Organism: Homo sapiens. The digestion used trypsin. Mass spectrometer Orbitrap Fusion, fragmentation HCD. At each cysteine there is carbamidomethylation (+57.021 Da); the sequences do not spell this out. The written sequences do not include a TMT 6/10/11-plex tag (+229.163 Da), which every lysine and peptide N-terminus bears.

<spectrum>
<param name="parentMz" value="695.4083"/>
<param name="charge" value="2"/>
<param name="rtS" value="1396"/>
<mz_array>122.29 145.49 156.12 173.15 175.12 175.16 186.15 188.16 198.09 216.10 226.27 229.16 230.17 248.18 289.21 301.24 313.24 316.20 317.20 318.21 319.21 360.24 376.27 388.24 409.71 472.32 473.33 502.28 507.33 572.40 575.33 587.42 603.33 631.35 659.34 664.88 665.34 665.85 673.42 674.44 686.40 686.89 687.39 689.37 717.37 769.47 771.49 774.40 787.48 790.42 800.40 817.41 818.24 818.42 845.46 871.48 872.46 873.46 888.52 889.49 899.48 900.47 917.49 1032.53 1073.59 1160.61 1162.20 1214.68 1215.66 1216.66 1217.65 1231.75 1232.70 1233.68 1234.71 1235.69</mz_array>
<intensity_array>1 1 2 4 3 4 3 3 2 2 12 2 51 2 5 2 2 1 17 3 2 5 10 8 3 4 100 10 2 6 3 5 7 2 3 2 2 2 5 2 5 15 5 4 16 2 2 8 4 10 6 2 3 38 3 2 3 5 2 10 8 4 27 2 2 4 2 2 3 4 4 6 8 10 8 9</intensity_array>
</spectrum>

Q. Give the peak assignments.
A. y1 376.27, y2 473.33, y3 572.40, y5 787.48, y6 888.52, b1 317.20, b2 388.24, b3 502.28, b4 603.33, b5 717.37, b6 818.42, b7 917.49, y5-H2O 769.47, b6-H2O 800.40, b7-H2O 899.48, b7-NH3 900.47, a1 289.21, a2 360.24, a5 689.37, a6 790.42, a7 889.49, prec-H2O²⁺ 686.40, prec-NH3²⁺ 686.89, internal NT-H2O 198.09, internal NT 216.10, cleaved tag 230.17

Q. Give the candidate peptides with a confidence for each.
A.
* SANTNTVPK (firm, 99%)

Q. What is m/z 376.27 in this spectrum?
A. m/z 376.27 is due to y1, that is, the last residue (K), charge 1+.

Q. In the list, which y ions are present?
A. y1, y2, y3, y5 and y6.

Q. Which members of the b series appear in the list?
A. b1, b2, b3, b4, b5, b6 and b7.

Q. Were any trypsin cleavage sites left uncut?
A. No site was missed.